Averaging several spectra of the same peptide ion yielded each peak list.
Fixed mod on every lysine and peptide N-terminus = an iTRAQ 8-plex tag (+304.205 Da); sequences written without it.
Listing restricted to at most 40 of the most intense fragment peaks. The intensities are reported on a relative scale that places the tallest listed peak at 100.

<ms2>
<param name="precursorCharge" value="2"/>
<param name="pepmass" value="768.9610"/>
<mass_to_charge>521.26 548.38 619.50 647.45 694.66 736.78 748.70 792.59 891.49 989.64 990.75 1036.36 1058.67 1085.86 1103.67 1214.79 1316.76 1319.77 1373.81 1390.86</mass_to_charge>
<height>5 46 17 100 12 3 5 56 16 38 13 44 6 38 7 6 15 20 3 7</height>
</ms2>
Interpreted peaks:
694.66: y3 +GWK
989.64: y6 +VVP
548.38: b2 +GW
647.45: b3 +V
1058.67: a7
619.50: a3 or y2-H2O
990.75: y6+i
Leading candidate: GWVVPGWK, 0.85
Bond coverage: 3 of 7
Protein's organism: Arabidopsis thaliana

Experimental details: Organism: Arabidopsis thaliana. Fragmentation: CID. Fragment m/z values are accurate only to about 0.5.